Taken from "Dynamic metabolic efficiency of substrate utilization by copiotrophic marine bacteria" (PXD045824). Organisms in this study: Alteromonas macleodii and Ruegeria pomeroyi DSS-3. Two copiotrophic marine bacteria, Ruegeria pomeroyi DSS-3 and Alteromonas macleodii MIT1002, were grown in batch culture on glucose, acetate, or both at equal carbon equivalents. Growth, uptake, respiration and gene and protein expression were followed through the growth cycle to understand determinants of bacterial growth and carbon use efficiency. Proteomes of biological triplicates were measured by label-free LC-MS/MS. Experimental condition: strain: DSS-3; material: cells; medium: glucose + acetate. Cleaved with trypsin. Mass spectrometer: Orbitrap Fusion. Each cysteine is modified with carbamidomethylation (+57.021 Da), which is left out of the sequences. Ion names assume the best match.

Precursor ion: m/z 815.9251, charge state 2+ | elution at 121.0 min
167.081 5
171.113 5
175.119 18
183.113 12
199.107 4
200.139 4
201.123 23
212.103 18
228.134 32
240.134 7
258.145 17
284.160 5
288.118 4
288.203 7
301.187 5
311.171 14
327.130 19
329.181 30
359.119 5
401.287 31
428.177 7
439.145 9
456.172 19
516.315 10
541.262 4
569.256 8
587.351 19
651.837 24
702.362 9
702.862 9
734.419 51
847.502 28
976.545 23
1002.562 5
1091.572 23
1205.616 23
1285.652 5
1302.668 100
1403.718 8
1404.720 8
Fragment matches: 175.12 y1 +R, 288.20 y2 +L, 401.29 y3 +I, 516.32 y4 +D, 587.35 y5 +A, 734.42 y6 +F, 847.50 y7 +I, 976.55 y8 +E, 1091.57 y9 +D, 1205.62 y10 +N, 1302.67 y11 +P, 651.84 y11++, 1403.72 y12 +T, 702.36 y12++, 228.13 b3 +AGV, 329.18 b4 +T, 1285.65 y11-NH3, 311.17 b4-H2O, 200.14 a3, 301.19 a4, 171.11 internal TP-CO, 183.11 internal VT-H2O, 199.11 internal TP, 201.12 internal VT, 212.10 internal PN, 240.13 internal GVT-H2O, 258.15 internal GVT, 327.13 internal PND, 359.12 internal NDE, 428.18 internal TPND, 456.17 internal PNDE, 569.26 internal PNDEI, 702.86 y12++ isotope, 1404.72 y12 isotope
Interpretation: AGVTPNDEIFADILR
Assignment confidence: 99%
Precursor error: -0.4 ppm
Share of listed intensity explained: 95%
Protein match: GTPase Der (der, Q5LR04)
Residues: 94-108
Species: Ruegeria pomeroyi
Order taken from the database: A1-V3